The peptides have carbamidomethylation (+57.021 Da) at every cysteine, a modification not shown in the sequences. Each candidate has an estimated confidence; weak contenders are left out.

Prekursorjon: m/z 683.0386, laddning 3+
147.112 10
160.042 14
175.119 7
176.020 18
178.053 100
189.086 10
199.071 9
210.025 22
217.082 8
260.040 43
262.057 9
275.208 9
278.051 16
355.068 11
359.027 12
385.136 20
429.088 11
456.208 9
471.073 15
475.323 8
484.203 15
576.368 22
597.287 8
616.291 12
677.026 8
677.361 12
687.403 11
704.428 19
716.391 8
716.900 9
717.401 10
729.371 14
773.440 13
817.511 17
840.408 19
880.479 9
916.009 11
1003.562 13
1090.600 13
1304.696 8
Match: ESADVIKDVSGELQTSIKK (0.99)
Modified residues: none
Calculated mass: 2046.0845 Da
Cleavages seen: 13 of 18
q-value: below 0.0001
Protein match: YtxH domain-containing protein (BATR1942_02625, A0ABM5LUE9)
Protein positions: 68-86
Measured neutral mass: 2046.094 Da
Order not shown by the fragments: E1-S2, D4-V5, D8-V9, G11-E12, S16-I17
Fragment annotation: 147.11 is y1; 275.21 is y2; 475.32 is y4; 576.37 is y5; 704.43 is y6; 817.51 is y7; 1003.56 is y9; 1090.60 is y10; 1304.70 is y12; 716.90 is y13++; 773.44 is y14++; 880.48 is y16++; 916.01 is y17++; 217.08 is b2; 687.40 is y6-NH3; 199.07 is b2-H2O; 385.14 is b4-H2O; 484.20 is b5-H2O; 597.29 is b6-H2O; 840.41 is b8-H2O; 189.09 is a2; 677.03 is precursor-H2O+++; 677.36 is precursor-NH3+++; 717.40 is y13++ isotope

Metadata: The material is from Bacillus atrophaeus ATCC 9372. The sample: strain: ATCC 9372; material: spores; extract: SDS-PAGE single band, trypsin digest. Proteolysis was carried out with trypsin. Run on Q Exactive HF.